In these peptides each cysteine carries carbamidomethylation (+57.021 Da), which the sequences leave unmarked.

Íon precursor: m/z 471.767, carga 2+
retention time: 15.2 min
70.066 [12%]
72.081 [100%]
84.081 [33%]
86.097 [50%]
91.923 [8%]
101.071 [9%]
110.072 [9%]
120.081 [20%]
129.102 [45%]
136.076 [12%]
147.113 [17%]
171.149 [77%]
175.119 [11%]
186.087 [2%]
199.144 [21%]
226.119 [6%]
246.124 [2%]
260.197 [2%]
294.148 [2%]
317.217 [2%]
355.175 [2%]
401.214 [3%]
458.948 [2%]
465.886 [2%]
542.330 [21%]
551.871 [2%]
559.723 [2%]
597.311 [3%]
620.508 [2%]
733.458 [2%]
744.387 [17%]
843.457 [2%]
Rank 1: VVSDPQGIK (99%)
PTMs: none | Explained intensity: 83% | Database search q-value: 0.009 | Taxon: Capra hircus | Observed mass: 941.519 Da
Ion assignments:
70.066 [12%] Imm-P
72.081 [100%] Imm-V
84.081 [33%] Imm-K-NH3
86.097 [50%] Imm-L/I
91.923 [8%] ?
101.071 [9%] Imm-Q
110.072 [9%] ?
120.081 [20%] ?
129.102 [45%] y1-H2O
136.076 [12%] ?
147.113 [17%] y1
171.149 [77%] a2
175.119 [11%] ?
186.087 [2%] int QG
199.144 [21%] b2
226.119 [6%] int PQ
246.124 [2%] ?
260.197 [2%] y2
294.148 [2%] ?
317.217 [2%] y3
355.175 [2%] ?
401.214 [3%] ?
458.948 [2%] ?
465.886 [2%] ?
542.330 [21%] y5
551.871 [2%] ?
559.723 [2%] ?
597.311 [3%] ?
620.508 [2%] ?
733.458 [2%] ?
744.387 [17%] y7
843.457 [2%] y8

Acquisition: Peptides were generated by digestion with trypsin. Which instrument? Q Exactive HF.